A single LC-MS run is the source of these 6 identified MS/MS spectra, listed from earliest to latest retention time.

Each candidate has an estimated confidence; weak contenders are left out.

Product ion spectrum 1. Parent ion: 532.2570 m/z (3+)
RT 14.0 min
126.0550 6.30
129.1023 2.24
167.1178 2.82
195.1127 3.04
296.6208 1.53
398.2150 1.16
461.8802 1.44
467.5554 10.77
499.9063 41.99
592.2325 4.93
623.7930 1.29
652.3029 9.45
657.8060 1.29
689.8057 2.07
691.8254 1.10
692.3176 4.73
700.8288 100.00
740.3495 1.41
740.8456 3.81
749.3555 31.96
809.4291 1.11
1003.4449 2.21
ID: PPPGSRPVSQPC(+57.02)C(+57.02)R (prob. 0.90)
Calculated mass: 1593.7504 Da; Cleavages seen: 6 of 13
Fragment matches:
- y4, 592.2325
- y4++, 296.6208
- y8, 1003.4449
- y10++, 623.7930
- y11++, 652.3029
- y12++, 700.8288
- y12+++, 467.5554
- y13++, 749.3555
- y13+++, 499.9063
- b2, 195.1127
- y12-H2O++, 691.8254
- y12-NH3++, 692.3176
- y13-H2O++, 740.3495
- y13-NH3++, 740.8456
- a2, 167.1178
- internal PGSR, 398.2150

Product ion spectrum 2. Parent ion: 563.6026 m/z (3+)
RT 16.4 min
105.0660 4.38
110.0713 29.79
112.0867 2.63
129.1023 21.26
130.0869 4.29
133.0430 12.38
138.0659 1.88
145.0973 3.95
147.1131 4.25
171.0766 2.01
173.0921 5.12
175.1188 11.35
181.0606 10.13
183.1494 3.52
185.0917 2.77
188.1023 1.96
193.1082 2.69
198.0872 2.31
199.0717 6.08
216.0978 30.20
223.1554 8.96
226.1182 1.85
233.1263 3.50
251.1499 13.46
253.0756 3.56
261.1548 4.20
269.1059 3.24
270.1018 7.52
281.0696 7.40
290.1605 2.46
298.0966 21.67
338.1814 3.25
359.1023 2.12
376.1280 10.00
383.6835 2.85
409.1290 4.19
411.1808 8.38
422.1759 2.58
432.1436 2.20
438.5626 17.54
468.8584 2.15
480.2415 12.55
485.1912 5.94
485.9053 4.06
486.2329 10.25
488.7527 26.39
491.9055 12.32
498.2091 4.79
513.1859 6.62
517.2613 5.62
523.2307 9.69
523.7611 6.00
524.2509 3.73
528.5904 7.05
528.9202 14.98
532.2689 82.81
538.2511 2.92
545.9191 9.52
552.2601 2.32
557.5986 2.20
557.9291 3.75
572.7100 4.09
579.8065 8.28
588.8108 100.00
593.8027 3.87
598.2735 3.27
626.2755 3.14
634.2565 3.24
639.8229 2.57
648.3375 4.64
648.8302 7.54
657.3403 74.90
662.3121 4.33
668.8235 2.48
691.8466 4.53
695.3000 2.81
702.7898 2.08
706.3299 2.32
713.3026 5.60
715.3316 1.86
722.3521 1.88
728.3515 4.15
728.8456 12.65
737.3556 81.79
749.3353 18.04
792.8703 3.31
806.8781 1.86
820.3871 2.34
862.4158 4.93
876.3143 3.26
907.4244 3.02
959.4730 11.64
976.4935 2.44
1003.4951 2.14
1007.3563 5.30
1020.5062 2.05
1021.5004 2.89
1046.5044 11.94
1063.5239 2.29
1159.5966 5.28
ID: SQC(+57.02)HLSPISRSC(+57.02)TR (prob. 0.99)
Calculated mass: 1687.7883 Da; Cleavages seen: 8 of 13
Fragment matches:
- y1, 175.1188
- y4, 523.2307
- y6++, 383.6835
- y8, 976.4935
- y8++, 488.7527
- y9, 1063.5239
- y9++, 532.2689
- y10++, 588.8108
- y11++, 657.3403
- y11+++, 438.5626
- y12++, 737.3556
- y12+++, 491.9055
- b2, 216.0978
- b3, 376.1280
- b4, 513.1859
- b5, 626.2755
- b6, 713.3026
- y6-NH3, 749.3353
- y7-NH3, 862.4158
- y8-NH3, 959.4730
- y8-NH3++, 480.2415
- y9-NH3, 1046.5044
- y9-NH3++, 523.7611
- y10-NH3, 1159.5966
- y10-H2O++, 579.8065
- y11-H2O++, 648.3375
- y11-NH3++, 648.8302
- y12-H2O++, 728.3515
- y12-NH3++, 728.8456
- y13-NH3++, 792.8703
- b2-H2O, 198.0872
- b2-NH3, 199.0717
- b3-NH3, 359.1023
- a2, 188.1023
- a4, 485.1912
- a5, 598.2735
- prec-H2O+++, 557.5986
- prec-NH3+++, 557.9291
- internal SP, 185.0917
- internal HL-CO, 223.1554
- internal HL, 251.1499
- internal C(+57.02)H-CO, 270.1018
- internal C(+57.02)H, 298.0966
- internal HLS, 338.1814
- internal C(+57.02)HL, 411.1808
- internal C(+57.02)HLS, 498.2091
- imm H, 110.0713
- imm R-NH3, 112.0867
- imm C(cam), 133.0430

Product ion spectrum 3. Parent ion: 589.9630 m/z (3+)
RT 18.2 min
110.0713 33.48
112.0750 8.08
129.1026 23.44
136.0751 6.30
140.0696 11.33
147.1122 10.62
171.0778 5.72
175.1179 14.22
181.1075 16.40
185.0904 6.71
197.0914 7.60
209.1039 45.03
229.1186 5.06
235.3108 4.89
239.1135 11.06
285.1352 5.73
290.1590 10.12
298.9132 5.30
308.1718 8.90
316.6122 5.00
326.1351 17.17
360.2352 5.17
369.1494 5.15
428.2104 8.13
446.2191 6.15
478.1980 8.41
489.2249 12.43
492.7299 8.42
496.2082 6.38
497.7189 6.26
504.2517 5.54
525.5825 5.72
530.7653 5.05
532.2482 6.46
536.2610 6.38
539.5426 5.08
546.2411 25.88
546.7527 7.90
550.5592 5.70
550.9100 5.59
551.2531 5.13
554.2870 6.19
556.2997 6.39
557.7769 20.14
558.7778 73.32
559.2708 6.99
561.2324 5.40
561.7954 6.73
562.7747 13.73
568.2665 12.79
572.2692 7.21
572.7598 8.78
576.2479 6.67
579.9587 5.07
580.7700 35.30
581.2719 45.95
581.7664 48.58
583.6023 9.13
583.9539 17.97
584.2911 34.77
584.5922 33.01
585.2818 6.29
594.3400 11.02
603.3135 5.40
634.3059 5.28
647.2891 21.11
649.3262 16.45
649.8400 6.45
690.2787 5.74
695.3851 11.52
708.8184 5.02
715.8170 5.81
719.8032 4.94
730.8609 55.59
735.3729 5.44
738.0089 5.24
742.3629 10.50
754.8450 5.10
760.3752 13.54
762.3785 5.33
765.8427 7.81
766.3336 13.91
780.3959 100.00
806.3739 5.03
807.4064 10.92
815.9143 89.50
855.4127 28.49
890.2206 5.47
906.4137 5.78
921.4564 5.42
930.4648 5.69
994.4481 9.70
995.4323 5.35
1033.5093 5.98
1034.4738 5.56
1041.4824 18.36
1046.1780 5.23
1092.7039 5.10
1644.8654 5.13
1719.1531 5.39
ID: HAVYWNSSNQHLRR (prob. 0.90)
Calculated mass: 1766.8713 Da; Cleavages seen: 5 of 13
Fragment matches:
- y1, 175.1179
- y10++, 649.3262
- y11++, 730.8609
- y12++, 780.3959
- y13++, 815.9143
- b2, 209.1039
- b3, 308.1718
- y13-NH3++, 807.4064
- b3-H2O, 290.1590
- a2, 181.1075
- prec-NH3+++, 584.2911
- imm H, 110.0713
- imm Y, 136.0751

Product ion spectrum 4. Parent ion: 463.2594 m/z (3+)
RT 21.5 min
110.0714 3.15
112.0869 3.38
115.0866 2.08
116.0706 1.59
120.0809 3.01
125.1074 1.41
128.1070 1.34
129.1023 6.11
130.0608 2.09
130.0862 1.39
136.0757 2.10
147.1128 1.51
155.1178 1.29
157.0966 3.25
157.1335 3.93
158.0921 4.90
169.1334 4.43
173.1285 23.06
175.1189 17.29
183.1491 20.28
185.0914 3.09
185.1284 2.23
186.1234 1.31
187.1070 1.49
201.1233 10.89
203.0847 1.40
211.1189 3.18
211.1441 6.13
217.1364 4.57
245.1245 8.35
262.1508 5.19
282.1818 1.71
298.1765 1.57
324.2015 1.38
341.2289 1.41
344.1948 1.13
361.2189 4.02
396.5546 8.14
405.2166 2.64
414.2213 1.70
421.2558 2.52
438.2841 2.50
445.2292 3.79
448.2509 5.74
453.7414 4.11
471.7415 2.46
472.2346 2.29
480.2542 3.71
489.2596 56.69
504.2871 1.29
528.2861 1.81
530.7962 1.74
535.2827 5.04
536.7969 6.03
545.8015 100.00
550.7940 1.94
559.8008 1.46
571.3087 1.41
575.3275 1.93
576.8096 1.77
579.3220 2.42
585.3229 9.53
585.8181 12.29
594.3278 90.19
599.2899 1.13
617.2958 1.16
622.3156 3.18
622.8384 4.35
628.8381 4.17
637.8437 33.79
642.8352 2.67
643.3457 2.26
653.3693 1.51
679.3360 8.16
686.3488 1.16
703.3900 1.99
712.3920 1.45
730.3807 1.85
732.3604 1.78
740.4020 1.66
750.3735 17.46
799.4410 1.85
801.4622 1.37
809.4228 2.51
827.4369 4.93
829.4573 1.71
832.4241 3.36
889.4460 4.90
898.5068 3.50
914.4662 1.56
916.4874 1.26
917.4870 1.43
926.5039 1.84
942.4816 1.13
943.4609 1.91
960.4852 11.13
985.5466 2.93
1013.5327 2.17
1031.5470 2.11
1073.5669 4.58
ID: ISPLARAGSSSVSR (prob. 0.99)
Calculated mass: 1386.7579 Da; Cleavages seen: 13 of 13
Fragment matches:
- y1, 175.1189
- y2, 262.1508
- y3, 361.2189
- y4, 448.2509
- y5, 535.2827
- y6, 622.3156
- y7, 679.3360
- y8, 750.3735
- y9++, 453.7414
- y10++, 489.2596
- y11++, 545.8015
- y12++, 594.3278
- y12+++, 396.5546
- y13++, 637.8437
- b2, 201.1233
- b3, 298.1765
- y1-NH3, 158.0921
- y2-NH3, 245.1245
- y3-NH3, 344.1948
- y8-H2O, 732.3604
- y9-NH3, 889.4460
- y9-NH3++, 445.2292
- y10-NH3, 960.4852
- y10-H2O++, 480.2542
- y11-NH3, 1073.5669
- y11-H2O++, 536.7969
- y12-H2O++, 585.3229
- y12-NH3++, 585.8181
- y13-H2O++, 628.8381
- a2, 173.1285
- internal SP-CO, 157.0966
- internal LA-CO, 157.1335
- internal PL-CO, 183.1491
- internal SP, 185.0914
- internal LA, 185.1284
- internal SV, 187.1070
- internal PL, 211.1441
- internal PLA, 282.1818
- internal LAR, 341.2289
- internal PLAR, 438.2841
- imm R-NH3, 112.0869

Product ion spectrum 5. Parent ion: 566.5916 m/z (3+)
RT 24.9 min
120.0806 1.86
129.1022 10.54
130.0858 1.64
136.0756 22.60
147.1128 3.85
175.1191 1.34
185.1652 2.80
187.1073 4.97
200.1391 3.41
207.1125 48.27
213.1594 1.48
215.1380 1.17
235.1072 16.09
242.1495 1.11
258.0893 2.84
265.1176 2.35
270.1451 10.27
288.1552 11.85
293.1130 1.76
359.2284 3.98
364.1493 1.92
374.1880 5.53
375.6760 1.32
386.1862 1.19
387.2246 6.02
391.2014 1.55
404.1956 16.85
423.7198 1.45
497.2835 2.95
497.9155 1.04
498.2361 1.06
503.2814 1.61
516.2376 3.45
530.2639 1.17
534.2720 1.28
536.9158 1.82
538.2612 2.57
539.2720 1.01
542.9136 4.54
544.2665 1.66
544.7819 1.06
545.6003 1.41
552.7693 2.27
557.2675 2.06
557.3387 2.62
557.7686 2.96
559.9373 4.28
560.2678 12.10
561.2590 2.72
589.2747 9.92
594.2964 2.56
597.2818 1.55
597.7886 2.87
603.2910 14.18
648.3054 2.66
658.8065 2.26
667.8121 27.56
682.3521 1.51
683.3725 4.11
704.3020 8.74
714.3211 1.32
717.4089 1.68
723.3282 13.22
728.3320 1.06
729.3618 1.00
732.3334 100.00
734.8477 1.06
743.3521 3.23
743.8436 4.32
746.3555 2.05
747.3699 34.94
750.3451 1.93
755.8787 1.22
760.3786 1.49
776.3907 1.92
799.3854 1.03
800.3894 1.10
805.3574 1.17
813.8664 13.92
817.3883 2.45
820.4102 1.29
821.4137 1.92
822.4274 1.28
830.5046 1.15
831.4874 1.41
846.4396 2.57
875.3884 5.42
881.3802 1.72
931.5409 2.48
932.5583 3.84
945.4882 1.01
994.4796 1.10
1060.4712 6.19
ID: AYEETRMLDGQPC(+57.02)K (prob. 0.99)
Calculated mass: 1696.7549 Da; Cleavages seen: 11 of 13
Fragment matches:
- y1, 147.1128
- y3, 404.1956
- y5, 589.2747
- y6, 704.3020
- y7, 817.3883
- y9++, 552.7693
- y10++, 603.2910
- y11++, 667.8121
- y12++, 732.3334
- y13++, 813.8664
- y13+++, 542.9136
- b2, 235.1072
- b3, 364.1493
- b6, 750.3451
- b6++, 375.6760
- b7, 881.3802
- y1-H2O, 129.1022
- y1-NH3, 130.0858
- y3-H2O, 386.1862
- y11-H2O++, 658.8065
- y12-H2O++, 723.3282
- y13-NH3++, 805.3574
- a2, 207.1125
- internal PC(+57.02), 258.0893
- internal YE-CO, 265.1176
- internal YE, 293.1130
- internal EETR, 516.2376
- imm Y, 136.0756

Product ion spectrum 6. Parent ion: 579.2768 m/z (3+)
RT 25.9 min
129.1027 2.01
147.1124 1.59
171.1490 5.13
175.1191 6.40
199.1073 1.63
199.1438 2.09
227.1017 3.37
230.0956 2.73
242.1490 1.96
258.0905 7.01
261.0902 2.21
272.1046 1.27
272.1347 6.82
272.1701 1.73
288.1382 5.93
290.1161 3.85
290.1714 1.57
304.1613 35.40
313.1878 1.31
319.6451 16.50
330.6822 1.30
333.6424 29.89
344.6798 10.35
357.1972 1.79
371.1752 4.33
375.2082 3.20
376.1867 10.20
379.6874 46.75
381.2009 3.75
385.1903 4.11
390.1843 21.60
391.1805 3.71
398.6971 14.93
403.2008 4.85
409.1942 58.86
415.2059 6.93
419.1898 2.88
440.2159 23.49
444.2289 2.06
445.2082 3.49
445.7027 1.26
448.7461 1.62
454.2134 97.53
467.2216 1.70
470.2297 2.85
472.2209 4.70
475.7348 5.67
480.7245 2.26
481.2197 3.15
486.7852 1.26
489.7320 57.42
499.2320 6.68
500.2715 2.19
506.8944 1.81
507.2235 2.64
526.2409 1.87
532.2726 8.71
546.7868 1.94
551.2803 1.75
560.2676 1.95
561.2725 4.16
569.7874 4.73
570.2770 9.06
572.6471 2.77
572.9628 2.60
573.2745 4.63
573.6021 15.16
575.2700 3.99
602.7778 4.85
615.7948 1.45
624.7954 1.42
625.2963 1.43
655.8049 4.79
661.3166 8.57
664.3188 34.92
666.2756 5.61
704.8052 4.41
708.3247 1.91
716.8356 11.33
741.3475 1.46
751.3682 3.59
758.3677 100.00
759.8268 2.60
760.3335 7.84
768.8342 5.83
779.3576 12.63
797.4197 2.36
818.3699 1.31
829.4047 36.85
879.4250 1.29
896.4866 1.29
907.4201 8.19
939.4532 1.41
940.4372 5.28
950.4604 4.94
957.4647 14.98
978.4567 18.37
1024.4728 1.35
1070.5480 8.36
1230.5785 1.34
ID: RDHPC(+57.02)LQAPELDER (prob. 0.99)
Calculated mass: 1734.8108 Da; Cleavages seen: 12 of 13
Fragment matches:
- y1, 175.1191
- y2, 304.1613
- y3, 419.1898
- y4, 532.2726
- y5, 661.3166
- y6, 758.3677
- y6++, 379.6874
- y7, 829.4047
- y7++, 415.2059
- y8, 957.4647
- y9, 1070.5480
- y10, 1230.5785
- y10++, 615.7948
- y11++, 664.3188
- b2, 272.1347
- b3, 409.1942
- b5, 666.2756
- b5++, 333.6424
- b6, 779.3576
- b6++, 390.1843
- b7, 907.4201
- b7++, 454.2134
- b8, 978.4567
- b8++, 489.7320
- b10++, 602.7778
- b12++, 716.8356
- y6-NH3, 741.3475
- y6-NH3++, 371.1752
- y8-H2O, 939.4532
- y8-NH3, 940.4372
- y8-H2O++, 470.2297
- y11-NH3++, 655.8049
- b3-H2O, 391.1805
- b7-H2O++, 445.2082
- b7-NH3++, 445.7027
- b8-H2O++, 480.7245
- b8-NH3++, 481.2197
- b12-NH3++, 708.3247
- a3, 381.2009
- a6, 751.3682
- a7, 879.4250
- a8, 950.4604
- prec-H2O+++, 573.2745
- prec-NH3+++, 573.6021
- internal PE-CO, 199.1073
- internal PE, 227.1017
- internal PC(+57.02)-CO, 230.0956
- internal LQ, 242.1490
- internal PC(+57.02), 258.0905
- internal LQA, 313.1878
- internal PC(+57.02)LQ, 499.2320

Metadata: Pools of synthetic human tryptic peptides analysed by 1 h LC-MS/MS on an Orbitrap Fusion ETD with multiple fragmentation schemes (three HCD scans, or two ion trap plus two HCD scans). Conditions of this sample: run type: standard. Ions fragmented via HCD. The peptides are synthetic standards.